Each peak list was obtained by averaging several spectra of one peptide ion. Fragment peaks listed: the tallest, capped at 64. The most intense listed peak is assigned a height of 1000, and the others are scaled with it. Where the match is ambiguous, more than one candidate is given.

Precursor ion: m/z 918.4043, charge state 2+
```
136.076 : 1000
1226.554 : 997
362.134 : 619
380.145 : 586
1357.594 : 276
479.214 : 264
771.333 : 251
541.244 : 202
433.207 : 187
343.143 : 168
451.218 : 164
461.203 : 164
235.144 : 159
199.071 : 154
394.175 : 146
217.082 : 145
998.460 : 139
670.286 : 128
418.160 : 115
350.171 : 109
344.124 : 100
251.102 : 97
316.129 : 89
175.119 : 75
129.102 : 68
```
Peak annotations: 394.18: y3 | 541.24: y4 | 670.29: y5 | 771.33: y6 | 998.46: y8 | 1226.55: y10 | 1357.59: y11 | 217.08: b2 | 380.15: b3 | 479.21: b4 | 129.10: y1-H2O | 199.07: b2-H2O | 362.13: b3-H2O | 461.20: b4-H2O | 451.22: a4 | 251.10: int. SY | 343.14: int. PMN | 350.17: int. SYV | 136.08: Imm-Y
Peptide matches:
  ESYVMPMNITEFC[+57.0215]SK 0.99
Formula: C79H122N18O26S3
Monoisotopic mass: 1834.7940 Da
Backbone bonds with an ion: 9 of 14
Taxon: Escherichia coli

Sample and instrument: Origin (species): Escherichia coli. Ion dissociation was performed by HCD.